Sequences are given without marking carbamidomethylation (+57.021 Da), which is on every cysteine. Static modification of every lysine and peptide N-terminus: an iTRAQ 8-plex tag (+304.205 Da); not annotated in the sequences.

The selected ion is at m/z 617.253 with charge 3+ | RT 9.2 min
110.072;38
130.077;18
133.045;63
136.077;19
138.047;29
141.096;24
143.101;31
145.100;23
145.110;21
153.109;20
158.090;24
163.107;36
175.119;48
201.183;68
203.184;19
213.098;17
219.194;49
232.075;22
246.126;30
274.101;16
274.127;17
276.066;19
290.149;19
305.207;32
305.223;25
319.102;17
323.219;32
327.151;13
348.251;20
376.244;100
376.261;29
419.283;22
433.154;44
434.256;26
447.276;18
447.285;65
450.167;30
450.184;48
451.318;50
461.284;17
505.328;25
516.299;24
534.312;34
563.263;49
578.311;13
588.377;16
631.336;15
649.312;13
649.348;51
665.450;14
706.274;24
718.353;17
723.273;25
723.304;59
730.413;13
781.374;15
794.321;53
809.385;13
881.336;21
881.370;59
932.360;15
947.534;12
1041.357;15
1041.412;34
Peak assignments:
376.244,b1
447.285,b2
133.045,imm(C(cam))
723.304,y5
881.370,y7
794.321,y6
649.348,b4
563.263,y4
450.184,y3
175.119,y1
433.154,y3-NH3
534.312,b3
158.090,y1-NH3
516.299,b3-H2O
706.274,y5-NH3
348.251,a1
290.149,y2
631.336,b4-H2O
809.385,b5
Top candidate: AASDCCSACICDR
Est. probability: 99%
Chemical formula: C62[13C]7H116N23[15N]O27S4
Calculated mass: 1848.7530 Da
Precursor neutral mass: 1848.737 Da

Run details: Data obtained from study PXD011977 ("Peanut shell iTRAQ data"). Sample organism: Arachis hypogaea. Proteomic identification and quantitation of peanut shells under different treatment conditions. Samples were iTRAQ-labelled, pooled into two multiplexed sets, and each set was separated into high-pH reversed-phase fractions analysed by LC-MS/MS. The sample: run type: fraction series; material: shell; extract: high-pH reversed-phase peptide fraction; itraq channels: mixed treatment conditions. Digestion: trypsin. Acquired on TripleTOF 5600.